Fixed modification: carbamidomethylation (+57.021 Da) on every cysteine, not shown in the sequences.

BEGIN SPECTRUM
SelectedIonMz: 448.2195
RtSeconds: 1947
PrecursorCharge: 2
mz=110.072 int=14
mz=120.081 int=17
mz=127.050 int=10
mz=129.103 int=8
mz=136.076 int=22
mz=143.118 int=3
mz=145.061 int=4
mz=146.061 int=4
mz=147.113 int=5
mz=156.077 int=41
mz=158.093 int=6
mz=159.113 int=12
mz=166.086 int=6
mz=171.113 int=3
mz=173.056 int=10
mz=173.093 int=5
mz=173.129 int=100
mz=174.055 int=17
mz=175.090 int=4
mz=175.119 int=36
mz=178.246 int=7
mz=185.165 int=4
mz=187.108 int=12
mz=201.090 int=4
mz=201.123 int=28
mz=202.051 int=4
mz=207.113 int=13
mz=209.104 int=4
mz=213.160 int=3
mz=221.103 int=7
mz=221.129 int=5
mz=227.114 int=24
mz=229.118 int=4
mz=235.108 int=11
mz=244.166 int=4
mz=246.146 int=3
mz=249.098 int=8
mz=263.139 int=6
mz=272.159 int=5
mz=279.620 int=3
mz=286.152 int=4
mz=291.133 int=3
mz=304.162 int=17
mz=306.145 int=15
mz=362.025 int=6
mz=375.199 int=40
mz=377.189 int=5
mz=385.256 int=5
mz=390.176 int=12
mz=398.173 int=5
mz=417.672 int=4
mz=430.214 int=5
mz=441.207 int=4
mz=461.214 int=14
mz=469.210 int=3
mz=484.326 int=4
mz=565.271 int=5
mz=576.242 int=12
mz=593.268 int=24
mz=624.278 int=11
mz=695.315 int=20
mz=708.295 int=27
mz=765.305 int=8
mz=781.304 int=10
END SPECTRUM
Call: SLAYAYAH, probability 0.99
Chemical formula: C42H58N10O12 | Calculated mass: 894.4236 Da | Intensity explained: 43% | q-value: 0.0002 | From protein: Large ribosomal subunit protein bL20 (rplT, Q2RHN2) | Position in protein: 42-49 | Protein's organism: Moorella thermoacetica | Order not shown by the fragments: S1-L2
Ion assignments:
  110.072 imm H
  136.076 imm Y
  156.077 y1
  173.129 a2
  201.123 b2
  209.104 y2-18
  227.114 y2
  244.166 a3
  272.159 b3
  306.145 int AYA
  390.176 y3
  398.173 int YAY
  461.214 y4
  469.210 int AYAY
  624.278 y5
  695.315 y6

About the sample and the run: The sample was taken from Moorella thermoacetica ATCC 39073. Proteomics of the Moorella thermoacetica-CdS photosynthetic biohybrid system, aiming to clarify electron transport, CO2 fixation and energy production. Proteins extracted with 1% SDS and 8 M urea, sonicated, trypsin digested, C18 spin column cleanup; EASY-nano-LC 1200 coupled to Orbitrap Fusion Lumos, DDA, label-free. Digestion: trypsin. For these measurements the instrument was Orbitrap Fusion Lumos and fragmentation was done by HCD.